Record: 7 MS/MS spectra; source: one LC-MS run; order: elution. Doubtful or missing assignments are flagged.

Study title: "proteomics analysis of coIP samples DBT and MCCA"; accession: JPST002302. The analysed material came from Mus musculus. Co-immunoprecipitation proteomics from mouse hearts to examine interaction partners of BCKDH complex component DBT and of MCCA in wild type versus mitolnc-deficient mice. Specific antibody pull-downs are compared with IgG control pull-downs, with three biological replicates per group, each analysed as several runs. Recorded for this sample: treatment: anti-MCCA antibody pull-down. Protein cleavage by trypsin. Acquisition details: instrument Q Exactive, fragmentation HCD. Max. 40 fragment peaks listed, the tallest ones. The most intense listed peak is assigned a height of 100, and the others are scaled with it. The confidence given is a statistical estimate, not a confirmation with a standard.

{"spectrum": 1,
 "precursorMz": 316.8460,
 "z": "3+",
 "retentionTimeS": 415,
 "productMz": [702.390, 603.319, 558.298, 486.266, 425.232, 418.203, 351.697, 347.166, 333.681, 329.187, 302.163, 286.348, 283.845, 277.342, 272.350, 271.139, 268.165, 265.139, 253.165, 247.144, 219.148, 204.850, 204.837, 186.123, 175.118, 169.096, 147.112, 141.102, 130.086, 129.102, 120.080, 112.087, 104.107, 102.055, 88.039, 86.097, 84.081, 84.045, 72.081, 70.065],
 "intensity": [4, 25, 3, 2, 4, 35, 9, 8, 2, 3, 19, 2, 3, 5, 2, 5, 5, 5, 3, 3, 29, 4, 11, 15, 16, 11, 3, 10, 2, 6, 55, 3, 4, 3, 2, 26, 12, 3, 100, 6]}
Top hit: VFVK[+57.0215]AGDR 0.75
Ions assigned:
- 72.081: imm(V)
- 88.039: imm(D)
- 112.087: imm(R-NH3)
- 120.080: imm(F)
- 175.118: y1
- 219.148: a2
- 247.144: b2
- 302.163: y5^2+
- 347.166: y3
- 351.697: y6^2+
- 418.203: y4
- 425.232: y7^2+
- 603.319: y5
- 702.390: y6

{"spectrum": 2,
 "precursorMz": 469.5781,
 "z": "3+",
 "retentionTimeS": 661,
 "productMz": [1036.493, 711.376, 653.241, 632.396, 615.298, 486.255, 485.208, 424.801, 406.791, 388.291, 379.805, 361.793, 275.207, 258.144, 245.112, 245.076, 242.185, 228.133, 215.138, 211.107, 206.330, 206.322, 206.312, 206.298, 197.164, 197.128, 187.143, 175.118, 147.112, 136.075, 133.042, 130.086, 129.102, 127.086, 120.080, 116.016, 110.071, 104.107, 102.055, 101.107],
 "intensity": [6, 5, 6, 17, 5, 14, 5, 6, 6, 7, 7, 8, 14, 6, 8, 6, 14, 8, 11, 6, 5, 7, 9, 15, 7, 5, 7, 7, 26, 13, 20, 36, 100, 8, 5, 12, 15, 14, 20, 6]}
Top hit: KLEDEC[+57.0215]TE[+14.0157]LKK 0.85
Elemental formula: C59H103N15O22S
Taxon: Mus musculus
Ions assigned:
- 101.107: a1
- 102.055: imm(E)
- 129.102: y1-H2O
- 130.086: y1-NH3
- 133.042: imm(C(cam))
- 147.112: y1
- 242.185: b2
- 275.207: y2
- 388.291: y3
- 486.255: b4
- 615.298: b5
- 632.396: y5
- 1036.493: y8

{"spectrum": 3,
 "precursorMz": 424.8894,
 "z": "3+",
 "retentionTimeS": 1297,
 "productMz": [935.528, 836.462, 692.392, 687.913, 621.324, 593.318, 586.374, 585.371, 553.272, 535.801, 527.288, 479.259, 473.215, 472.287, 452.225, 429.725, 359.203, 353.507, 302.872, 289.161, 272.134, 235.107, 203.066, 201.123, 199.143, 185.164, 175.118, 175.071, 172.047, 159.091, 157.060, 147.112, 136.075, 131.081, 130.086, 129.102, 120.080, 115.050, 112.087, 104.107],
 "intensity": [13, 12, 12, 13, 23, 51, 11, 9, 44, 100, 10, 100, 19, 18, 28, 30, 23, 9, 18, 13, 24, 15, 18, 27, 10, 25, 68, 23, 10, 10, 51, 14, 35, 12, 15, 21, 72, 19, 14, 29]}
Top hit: no confident match

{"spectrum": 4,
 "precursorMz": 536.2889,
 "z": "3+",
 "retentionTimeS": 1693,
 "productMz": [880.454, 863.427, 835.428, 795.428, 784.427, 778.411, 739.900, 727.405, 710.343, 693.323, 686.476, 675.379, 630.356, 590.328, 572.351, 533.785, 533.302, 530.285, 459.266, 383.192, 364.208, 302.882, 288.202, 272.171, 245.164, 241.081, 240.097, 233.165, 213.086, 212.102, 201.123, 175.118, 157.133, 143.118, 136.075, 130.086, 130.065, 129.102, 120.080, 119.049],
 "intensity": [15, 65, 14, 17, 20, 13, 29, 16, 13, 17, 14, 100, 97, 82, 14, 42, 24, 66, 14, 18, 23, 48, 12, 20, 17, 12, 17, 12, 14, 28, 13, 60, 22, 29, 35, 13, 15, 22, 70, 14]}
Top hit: no confident match

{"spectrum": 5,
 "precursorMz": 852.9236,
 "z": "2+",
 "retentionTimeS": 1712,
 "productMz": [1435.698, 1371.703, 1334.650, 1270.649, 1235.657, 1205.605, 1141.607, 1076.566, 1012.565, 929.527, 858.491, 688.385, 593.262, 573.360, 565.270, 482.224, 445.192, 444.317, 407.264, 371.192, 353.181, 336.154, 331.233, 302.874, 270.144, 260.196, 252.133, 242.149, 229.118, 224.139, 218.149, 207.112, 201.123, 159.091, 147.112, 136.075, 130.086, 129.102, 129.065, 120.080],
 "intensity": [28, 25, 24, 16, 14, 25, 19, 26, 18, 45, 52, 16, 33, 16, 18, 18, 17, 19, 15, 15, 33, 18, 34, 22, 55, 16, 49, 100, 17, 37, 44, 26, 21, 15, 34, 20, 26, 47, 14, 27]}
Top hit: [+42.0106]-NLTEEM[+15.9949]AGLDEIIAK 0.85
Elemental formula: C72H121N17O28S
Taxon: Mus musculus
Ions assigned:
- 129.065: a1
- 129.102: y1-H2O
- 130.086: y1-NH3
- 147.112: y1
- 201.123: y2-NH3
- 218.149: y2
- 229.118: int LD
- 242.149: a2
- 252.133: b2-H2O
- 270.144: b2
- 331.233: y3
- 353.181: b3-H2O
- 371.192: b3
- 444.317: y4
- 482.224: b4-H2O
- 573.360: y5
- 688.385: y6
- 858.491: y8
- 929.527: y9
- 1012.565: y10-CH4SO
- 1076.566: y10
- 1141.607: y11-CH4SO
- 1205.605: y11
- 1270.649: y12-CH4SO
- 1334.650: y12
- 1371.703: y13-CH4SO
- 1435.698: y13

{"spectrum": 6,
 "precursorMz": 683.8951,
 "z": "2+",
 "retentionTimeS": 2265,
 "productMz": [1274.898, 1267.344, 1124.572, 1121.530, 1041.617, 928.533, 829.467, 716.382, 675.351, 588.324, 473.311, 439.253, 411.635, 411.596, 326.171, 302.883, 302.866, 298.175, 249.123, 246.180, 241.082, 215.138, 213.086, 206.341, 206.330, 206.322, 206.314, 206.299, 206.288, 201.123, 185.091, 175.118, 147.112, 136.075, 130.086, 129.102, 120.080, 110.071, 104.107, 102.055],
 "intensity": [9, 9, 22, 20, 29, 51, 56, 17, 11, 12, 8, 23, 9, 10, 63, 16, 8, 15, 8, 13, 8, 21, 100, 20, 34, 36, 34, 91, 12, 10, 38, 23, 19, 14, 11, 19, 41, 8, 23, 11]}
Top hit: [+26.0157]-DALLVIQWNIR 0.80
Ions assigned:
- 175.118: y1
- 185.091: a2
- 213.086: b2
- 298.175: a3
- 326.171: b3
- 439.253: b4
- 588.324: y4
- 716.382: y5
- 829.467: y6
- 928.533: y7
- 1041.617: y8

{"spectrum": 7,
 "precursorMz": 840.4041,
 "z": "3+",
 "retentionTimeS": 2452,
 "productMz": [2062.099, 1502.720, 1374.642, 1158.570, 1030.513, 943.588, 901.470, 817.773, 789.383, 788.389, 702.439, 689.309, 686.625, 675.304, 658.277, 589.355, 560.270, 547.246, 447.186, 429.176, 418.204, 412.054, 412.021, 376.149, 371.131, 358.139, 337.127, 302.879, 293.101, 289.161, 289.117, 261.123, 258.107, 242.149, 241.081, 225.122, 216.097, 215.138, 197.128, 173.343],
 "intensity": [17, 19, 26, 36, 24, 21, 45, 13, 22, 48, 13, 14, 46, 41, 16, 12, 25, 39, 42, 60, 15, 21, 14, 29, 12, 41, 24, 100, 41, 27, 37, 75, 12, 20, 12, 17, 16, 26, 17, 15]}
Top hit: [+26.0157]-DFSALESQLQDTQELLQEENR 0.90
Taxon: Mus musculus
Ions assigned:
- 216.097: int SQ
- 242.149: int QL
- 258.107: int QE
- 261.123: a2
- 289.117: b2
- 289.161: y2
- 358.139: b3-H2O
- 376.149: b3
- 418.204: y3
- 429.176: b4-H2O
- 447.186: b4
- 547.246: y4
- 560.270: b5
- 658.277: y5-NH3
- 675.304: y5
- 689.309: b6
- 788.389: y6
- 901.470: y7
- 1030.513: y8
- 1158.570: y9
- 1374.642: y11